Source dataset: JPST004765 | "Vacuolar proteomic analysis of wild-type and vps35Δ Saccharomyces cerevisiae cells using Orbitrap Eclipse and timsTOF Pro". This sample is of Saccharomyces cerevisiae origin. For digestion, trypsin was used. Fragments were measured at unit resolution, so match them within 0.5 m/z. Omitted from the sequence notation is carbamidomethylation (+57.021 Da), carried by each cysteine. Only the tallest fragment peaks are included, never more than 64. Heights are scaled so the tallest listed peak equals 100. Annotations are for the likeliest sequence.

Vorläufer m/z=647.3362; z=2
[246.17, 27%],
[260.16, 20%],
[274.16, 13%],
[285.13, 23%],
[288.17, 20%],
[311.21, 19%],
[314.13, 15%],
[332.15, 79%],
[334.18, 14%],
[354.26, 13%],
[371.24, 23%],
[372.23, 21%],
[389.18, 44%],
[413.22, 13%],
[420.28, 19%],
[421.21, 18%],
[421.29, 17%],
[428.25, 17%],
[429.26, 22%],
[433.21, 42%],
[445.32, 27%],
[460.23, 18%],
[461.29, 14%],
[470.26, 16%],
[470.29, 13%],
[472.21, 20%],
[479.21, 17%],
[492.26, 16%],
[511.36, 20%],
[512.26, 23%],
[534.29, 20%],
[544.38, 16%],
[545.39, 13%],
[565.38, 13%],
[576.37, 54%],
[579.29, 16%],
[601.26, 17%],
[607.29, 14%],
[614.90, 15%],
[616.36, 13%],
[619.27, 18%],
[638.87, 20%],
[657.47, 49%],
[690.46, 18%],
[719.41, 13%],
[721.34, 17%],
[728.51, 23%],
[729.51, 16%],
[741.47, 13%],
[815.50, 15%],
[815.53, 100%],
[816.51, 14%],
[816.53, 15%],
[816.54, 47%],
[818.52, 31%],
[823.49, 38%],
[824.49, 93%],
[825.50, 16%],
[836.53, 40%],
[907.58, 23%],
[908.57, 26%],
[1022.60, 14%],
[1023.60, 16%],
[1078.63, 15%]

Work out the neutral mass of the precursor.
In daltons, 1292.658, from (m/z − 1.00728) × 2.

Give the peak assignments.
260.16 y2 | 445.32 y4 | 544.38 y5 | 657.47 y6 | 728.51 y7 | 815.53 y8 | 332.15 b3 | 479.21 b4 | 428.25 y4-17 | 314.13 b3-18 | 619.27 b6-18 | 816.51 y8 M+1

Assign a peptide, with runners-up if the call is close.
TDDFSAIVNAIK
Probability: 99%

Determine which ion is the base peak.
The signal at m/z 815.53 is annotated y8: the last 8 residues (SAIVNAIK), charge 1+.

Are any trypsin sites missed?
It has none.

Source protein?
Calcium-transporting ATPase 2 (PMC1, P38929), residues 876 to 887.

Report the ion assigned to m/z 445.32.
The peak at m/z 445.32 is y4: the last 4 residues (NAIK), charge 1+.